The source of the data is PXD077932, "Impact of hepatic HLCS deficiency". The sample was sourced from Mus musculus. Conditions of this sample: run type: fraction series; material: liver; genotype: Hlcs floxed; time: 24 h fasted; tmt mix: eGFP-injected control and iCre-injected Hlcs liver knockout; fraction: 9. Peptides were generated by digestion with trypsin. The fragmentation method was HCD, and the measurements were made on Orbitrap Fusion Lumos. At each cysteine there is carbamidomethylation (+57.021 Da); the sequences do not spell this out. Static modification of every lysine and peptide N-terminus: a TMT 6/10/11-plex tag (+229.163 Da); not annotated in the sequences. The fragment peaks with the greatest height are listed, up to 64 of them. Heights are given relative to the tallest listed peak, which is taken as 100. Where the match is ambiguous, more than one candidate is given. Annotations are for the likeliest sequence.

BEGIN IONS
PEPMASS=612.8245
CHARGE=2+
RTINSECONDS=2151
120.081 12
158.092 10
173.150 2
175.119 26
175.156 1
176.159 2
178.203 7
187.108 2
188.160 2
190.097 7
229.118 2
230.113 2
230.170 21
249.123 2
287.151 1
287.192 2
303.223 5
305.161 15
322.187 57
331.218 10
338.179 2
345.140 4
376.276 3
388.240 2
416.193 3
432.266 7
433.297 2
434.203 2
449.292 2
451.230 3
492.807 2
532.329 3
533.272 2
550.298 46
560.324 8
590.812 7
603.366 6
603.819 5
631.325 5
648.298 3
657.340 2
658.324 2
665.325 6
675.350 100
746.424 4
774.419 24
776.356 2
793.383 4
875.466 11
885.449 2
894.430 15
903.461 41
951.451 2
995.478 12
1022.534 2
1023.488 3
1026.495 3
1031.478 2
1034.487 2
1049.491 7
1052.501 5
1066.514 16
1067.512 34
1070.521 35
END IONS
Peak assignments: 175.119 (y_1 +R); 322.187 (y_2 +F); 451.230 (y_3 +E); 550.298 (y_4 +V); 665.325 (y_5 +D); 793.383 (y_6 +Q); 894.430 (y_7 +T); 331.218 (b_1 +T); 432.266 (b_2 +T); 560.324 (b_3 +Q); 675.350 (b_4 +D); 774.419 (b_5 +V); 903.461 (b_6 +E); 158.092 (y_1-NH3); 305.161 (y_2-NH3); 434.203 (y_3-NH3); 533.272 (y_4-NH3); 648.298 (y_5-NH3); 776.356 (y_6-NH3); 657.340 (b_4-H2O); 658.324 (b_4-NH3); 885.449 (b_6-H2O); 303.223 (a_1); 532.329 (a_3); 746.424 (a_5); 875.466 (a_6); 603.819 (precursor-H2O²⁺); 229.118 (internal VE); 230.113 (internal TQ); 345.140 (internal TQD); 120.081 (imm F); 230.170 (tag ion)
What it could be:
1. TTQDVEFR	0.99
Modifications: only the fixed ones
Chemical formula: C50[13C]4H86N13[15N]O18
Calculated mass: 1223.6349 Da
Precursor mass error: -0.4 ppm
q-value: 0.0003
Protein: Cytochrome P450 2C70 (Cyp2c70, Q91W64)
Position in protein: 369-376
Organism: Mus musculus
Precursor neutral mass: 1223.634 Da